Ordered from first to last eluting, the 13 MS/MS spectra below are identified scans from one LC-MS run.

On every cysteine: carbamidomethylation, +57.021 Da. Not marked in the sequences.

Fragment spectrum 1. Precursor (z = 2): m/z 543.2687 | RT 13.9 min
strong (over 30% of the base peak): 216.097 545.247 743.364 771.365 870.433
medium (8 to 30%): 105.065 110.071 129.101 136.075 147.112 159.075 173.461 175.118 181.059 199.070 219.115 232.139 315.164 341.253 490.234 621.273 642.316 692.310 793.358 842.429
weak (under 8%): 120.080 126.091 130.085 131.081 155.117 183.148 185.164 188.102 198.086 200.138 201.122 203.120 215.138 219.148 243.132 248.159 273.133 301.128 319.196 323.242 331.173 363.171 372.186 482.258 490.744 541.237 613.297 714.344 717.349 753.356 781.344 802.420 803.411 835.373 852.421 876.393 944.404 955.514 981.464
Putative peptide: SQVGTMYATK - 99%
Modified residues: none
Elemental formula: C46H76N12O16S
Share of listed intensity explained: 47%
Residues whose order the peaks leave open: S1-Q2
Fragment annotation:
129.101	y1-18
130.085	y1-17
131.081	internal-GT-28
136.075	imm(Y)
147.112	y1
159.075	internal-GT
188.102	a2
198.086	b2-18
199.070	b2-17
216.097	b2
248.159	y2
315.164	b3
319.196	y3
372.186	b4
482.258	y4
490.744	y9-18^2
613.297	y5
714.344	y6
753.356	y7-18
771.365	y7
852.421	y8-18
870.433	y8
981.464	y9-17

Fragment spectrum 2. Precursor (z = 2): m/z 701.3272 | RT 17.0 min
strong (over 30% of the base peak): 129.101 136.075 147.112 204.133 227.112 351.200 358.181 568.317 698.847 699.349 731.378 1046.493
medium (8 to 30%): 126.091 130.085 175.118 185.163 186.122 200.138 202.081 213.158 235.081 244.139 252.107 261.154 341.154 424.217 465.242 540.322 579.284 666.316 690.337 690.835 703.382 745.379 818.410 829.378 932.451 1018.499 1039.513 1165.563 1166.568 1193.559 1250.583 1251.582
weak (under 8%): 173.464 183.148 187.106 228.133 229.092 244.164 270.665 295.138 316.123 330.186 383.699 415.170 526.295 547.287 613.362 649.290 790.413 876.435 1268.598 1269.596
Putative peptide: NHYASEYIYNK - 90%
Modified residues: none
Elemental formula: C64H88N16O20
Share of listed intensity explained: 19%
Residues whose order the peaks leave open: N1-H2, A4-I8
Fragment annotation:
129.101	y1-18
130.085	y1-17
136.075	imm(Y)
147.112	y1
235.081	b2-17
252.107	b2
261.154	y2
415.170	b3
424.217	y3

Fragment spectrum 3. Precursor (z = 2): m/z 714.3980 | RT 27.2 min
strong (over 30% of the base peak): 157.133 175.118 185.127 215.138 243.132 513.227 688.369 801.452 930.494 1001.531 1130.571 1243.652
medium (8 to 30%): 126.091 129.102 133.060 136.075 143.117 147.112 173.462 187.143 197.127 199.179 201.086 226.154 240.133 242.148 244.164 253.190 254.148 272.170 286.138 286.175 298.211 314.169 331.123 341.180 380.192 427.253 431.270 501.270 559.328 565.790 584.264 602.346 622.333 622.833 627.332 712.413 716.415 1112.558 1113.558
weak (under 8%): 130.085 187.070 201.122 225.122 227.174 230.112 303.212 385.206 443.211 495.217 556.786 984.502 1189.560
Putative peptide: ALIEAELEQQKR - 99%
Modified residues: none
Elemental formula: C61H106N18O21
Share of listed intensity explained: 65%
Residues whose order the peaks leave open: A1-L2
Fragment annotation:
157.133	a2
175.118	y1
185.127	b2
199.179	internal-LI-28
201.086	internal-EA
215.138	internal-IE-28
225.122	internal-IE-18
227.174	internal-LI
243.132	internal-IE
298.211	b3
303.212	y2
314.169	internal-IEA
427.253	b4
431.270	y3
443.211	internal-IEAE
501.270	y8^2
556.786	y9-18^2
559.328	y4
565.790	y9^2
622.333	y10^2
622.833	y10^2 M+1
627.332	b6
688.369	y5
801.452	y6
930.494	y7
984.502	y8-17
1001.531	y8
1112.558	y9-18
1113.558	y9-18 M+1
1130.571	y9
1243.652	y10

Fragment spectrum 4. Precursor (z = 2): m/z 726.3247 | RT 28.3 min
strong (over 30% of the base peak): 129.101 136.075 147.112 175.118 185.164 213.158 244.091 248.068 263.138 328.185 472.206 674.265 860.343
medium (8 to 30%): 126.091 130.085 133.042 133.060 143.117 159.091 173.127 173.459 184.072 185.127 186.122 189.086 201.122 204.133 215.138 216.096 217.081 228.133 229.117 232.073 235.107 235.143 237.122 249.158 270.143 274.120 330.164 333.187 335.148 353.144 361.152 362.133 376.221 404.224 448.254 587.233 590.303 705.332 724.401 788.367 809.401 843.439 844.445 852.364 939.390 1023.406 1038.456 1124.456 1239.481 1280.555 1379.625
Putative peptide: VLDTYWSDHCR - 99%
Modified residues: only the fixed ones
Elemental formula: C63H90N18O20S
Share of listed intensity explained: 41%
Residues whose order the peaks leave open: V1-L2
Fragment annotation:
133.042	imm(C(cam))
136.075	imm(Y)
159.091	imm(W)
175.118	y1
185.164	a2
213.158	b2
328.185	b3
330.164	internal-LDT
335.148	y2
472.206	y3
587.233	y4
674.265	y5
860.343	y6
1023.406	y7
1124.456	y8
1239.481	y9

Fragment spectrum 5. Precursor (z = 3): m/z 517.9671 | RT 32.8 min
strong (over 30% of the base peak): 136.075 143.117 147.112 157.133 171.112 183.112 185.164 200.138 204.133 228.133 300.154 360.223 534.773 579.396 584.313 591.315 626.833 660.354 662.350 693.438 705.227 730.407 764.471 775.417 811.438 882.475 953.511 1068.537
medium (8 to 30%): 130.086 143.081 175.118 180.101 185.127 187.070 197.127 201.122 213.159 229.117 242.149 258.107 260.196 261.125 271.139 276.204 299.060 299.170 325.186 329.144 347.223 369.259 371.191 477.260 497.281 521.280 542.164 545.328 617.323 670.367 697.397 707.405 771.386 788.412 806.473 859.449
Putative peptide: IVRPINAQDGDLLK - 99%
Modified residues: none
Elemental formula: C68H118N20O21
Share of listed intensity explained: 24%
Residues whose order the peaks leave open: I1-V2, P4-I5, G10-L12
Fragment annotation:
130.086	y1-17
147.112	y1
185.164	a2
213.159	b2
260.196	y2
299.170	internal-INA
325.186	internal-PIN
347.223	b6^2
369.259	b3
545.328	y5
579.396	b5
660.354	y6
670.367	y12^2
693.438	b6
764.471	b7
771.386	y7-17
788.412	y7
859.449	y8

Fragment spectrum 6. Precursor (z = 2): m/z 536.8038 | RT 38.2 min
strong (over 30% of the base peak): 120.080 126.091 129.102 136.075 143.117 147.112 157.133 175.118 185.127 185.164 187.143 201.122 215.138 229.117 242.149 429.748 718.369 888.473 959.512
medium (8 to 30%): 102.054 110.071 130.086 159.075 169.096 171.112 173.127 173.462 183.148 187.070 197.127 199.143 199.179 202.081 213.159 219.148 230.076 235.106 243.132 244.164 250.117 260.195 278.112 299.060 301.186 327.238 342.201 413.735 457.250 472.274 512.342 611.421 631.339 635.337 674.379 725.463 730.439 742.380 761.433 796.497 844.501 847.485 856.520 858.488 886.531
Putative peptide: LAGISEDVIR - 99%
Modified residues: none
Elemental formula: C46H81N13O16
Share of listed intensity explained: 25%
Residues whose order the peaks leave open: E6-I9
Fragment annotation:
102.054	imm(E)
157.133	a2
175.118	y1
185.127	b2
242.149	b3
631.339	y5
718.369	y6
888.473	y8
959.512	y9

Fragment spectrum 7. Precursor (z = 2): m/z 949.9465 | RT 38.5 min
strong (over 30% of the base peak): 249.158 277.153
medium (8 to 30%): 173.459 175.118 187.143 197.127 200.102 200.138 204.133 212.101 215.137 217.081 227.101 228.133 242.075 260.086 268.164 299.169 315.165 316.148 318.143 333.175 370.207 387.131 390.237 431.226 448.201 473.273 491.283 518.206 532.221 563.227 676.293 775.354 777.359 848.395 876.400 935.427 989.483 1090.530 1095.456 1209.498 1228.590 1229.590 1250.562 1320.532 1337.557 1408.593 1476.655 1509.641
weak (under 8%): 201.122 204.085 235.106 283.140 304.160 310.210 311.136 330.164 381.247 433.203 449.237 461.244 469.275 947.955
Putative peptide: YLLTAQNCSATIDEDGK - 95%; else YLLTAQNCSATIDDEGK - 5%
The order of two neighbouring residues is in doubt.
Modified residues: only the fixed ones
Elemental formula: C79H127N21O31S
Share of listed intensity explained: 52%
Residues whose order the peaks leave open: Y1-L2, T11-I12, E14-D15, G16-K17
Fragment annotation (first sequence):
187.143	internal-LT-28
197.127	internal-LT-18
200.102	internal-AQ
204.133	y2
215.137	internal-LT
249.158	a2
277.153	b2
330.164	internal-TID
390.237	b3
448.201	y4
473.273	b4-18
491.283	b4
563.227	y5
777.359	y7
848.395	y8
935.427	y9
1095.456	y10
1209.498	y11
1320.532	y12-17
1337.557	y12
1408.593	y13
1509.641	y14

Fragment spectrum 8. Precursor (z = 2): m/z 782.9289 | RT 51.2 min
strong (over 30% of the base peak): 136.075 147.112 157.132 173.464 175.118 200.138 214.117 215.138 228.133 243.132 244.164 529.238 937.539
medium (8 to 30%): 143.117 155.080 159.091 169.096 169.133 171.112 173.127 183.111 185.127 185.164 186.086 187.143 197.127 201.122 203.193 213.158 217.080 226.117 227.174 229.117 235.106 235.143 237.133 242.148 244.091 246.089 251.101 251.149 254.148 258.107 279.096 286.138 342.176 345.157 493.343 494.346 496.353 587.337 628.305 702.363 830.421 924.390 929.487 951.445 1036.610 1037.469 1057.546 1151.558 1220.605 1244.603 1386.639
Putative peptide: DYIHVVDLAVGHVK - 90%
Modified residues: none
Elemental formula: C72H113N19O20
Share of listed intensity explained: 24%
Residues whose order the peaks leave open: D1-Y2, V6-V13
Fragment annotation:
136.075	imm(Y)
147.112	y1
228.133	internal-AVG
251.101	a2
279.096	b2
529.238	b4
587.337	y11^2
628.305	b5
937.539	y9
1036.610	y10

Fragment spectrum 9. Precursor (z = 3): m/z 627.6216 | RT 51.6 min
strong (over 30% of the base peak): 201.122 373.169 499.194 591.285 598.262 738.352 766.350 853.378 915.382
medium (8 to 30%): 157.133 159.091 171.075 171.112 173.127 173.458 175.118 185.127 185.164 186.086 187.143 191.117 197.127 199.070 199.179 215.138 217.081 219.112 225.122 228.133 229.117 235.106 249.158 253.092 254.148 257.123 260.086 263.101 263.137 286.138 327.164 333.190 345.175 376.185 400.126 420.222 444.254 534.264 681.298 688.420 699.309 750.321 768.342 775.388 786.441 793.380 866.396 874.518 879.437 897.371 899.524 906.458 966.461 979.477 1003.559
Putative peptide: DHM[+15.9949]VVTSELDFGNSWK - 99%
Modified residues: oxidation on M3
Elemental formula: C82H121N21O28S
Share of listed intensity explained: 37%
Residues whose order the peaks leave open: D1-H2, S7-E8, W15-K16
Fragment annotation:
159.091	imm(W)
253.092	b2
333.190	y2
376.185	internal-LDF
400.126	b3
420.222	y3
499.194	b4
534.264	y4
591.285	y5
598.262	b5
681.298	b6-18
699.309	b6
738.352	y6
853.378	y7
897.371	b8-18
915.382	b8
966.461	y8

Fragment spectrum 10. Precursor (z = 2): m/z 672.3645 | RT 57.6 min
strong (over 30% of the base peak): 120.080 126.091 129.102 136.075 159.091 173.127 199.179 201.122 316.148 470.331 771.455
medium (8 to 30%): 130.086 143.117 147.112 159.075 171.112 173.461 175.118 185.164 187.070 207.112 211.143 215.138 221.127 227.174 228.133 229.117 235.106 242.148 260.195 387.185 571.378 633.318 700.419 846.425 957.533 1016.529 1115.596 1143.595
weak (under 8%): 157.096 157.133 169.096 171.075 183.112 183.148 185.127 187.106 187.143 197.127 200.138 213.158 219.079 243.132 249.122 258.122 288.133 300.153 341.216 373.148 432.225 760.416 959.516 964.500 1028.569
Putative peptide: SIDAWAETPILK - 99%
Modified residues: none
Elemental formula: C62H98N14O19
Share of listed intensity explained: 58%
Residues whose order the peaks leave open: S1-I2, P9-I10
Fragment annotation:
129.102	y1-18
130.086	y1-17
147.112	y1
159.075	internal-DA-28
159.091	imm(W)
173.127	a2
183.112	b2-18
183.148	internal-PI-28
187.070	internal-DA
199.179	internal-IL-28
201.122	b2
211.143	internal-PI
227.174	internal-IL
229.117	internal-ID
258.122	internal-AW
260.195	y2
300.153	internal-IDA
316.148	b3
373.148	internal-DAW
387.185	b4
470.331	y4
571.378	y5
700.419	y6
771.455	y7
957.533	y8
1028.569	y9
1143.595	y10

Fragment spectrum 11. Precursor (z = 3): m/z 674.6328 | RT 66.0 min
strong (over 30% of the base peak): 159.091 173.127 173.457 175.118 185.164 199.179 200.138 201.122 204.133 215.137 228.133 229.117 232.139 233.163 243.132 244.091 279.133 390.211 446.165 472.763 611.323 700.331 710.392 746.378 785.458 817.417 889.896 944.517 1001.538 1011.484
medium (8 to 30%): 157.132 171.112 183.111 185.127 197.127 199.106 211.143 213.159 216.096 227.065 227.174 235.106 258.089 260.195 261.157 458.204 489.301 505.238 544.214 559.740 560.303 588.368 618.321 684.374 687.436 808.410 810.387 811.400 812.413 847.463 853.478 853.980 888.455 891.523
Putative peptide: DQCSVEHFQSWIDWGK - 90%
Modified residues: only the fixed ones
Elemental formula: C90H124N24O28S
Share of listed intensity explained: 17%
Residues whose order the peaks leave open: D1-Q2, C3-W11, G15-K16
Fragment annotation:
159.091	imm(W)
204.133	y2
216.096	a2
227.065	b2-17
244.091	b2
390.211	y3
505.238	y4
618.321	y5
889.896	y14^2

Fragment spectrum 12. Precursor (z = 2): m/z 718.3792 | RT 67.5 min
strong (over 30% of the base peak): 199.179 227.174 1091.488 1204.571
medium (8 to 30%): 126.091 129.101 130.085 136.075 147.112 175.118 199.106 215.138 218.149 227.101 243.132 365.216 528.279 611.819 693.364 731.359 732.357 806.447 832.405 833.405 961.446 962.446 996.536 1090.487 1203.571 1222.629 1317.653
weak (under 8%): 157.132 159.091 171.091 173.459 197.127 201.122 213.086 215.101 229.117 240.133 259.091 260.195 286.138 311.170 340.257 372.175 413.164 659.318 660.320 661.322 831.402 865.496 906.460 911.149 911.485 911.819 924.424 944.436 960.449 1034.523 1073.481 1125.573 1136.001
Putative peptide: GGVPEMTLEYVLK - 90%
Modified residues: none
Elemental formula: C65H106N14O20S
Share of listed intensity explained: 14%
Residues whose order the peaks leave open: G1-V3, T7-V11
Fragment annotation:
129.101	y1-18
130.085	y1-17
136.075	imm(Y)
147.112	y1
260.195	y2
311.170	b4
611.819	y10^2
865.496	y7
996.536	y8
1125.573	y9
1222.629	y10

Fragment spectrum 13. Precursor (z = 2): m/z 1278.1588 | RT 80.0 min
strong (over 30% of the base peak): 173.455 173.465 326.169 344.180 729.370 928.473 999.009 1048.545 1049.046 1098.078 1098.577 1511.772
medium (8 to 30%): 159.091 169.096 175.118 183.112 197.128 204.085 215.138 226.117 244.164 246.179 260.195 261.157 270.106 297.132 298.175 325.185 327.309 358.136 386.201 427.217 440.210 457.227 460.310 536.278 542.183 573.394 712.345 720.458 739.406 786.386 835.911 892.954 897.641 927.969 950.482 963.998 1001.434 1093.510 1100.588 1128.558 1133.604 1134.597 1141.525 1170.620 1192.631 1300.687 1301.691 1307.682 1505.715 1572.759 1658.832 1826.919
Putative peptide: ITELTGNPAFGFDSAENAFLTLVK - 90%
Modified residues: none
Elemental formula: C117H179N27O37
Share of listed intensity explained: 24%
Residues whose order the peaks leave open: I1-T2, L4-N7, P8-A9, G11-F12, D13-A18, T21-L22, V23-K24
Fragment annotation:
197.128	b2-18
215.138	b2
246.179	y2
326.169	b3-18
344.180	b3
386.201	internal-LTGN
460.310	y4
573.394	y5
712.345	b7-17
720.458	y6
729.370	b7
1307.682	y12
1511.772	y14
1658.832	y15
1826.919	y17

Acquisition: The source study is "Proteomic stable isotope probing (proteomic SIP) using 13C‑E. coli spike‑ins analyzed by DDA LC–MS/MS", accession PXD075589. Proteolysis was carried out with trypsin. Instrument: Orbitrap Fusion (fragmentation by HCD).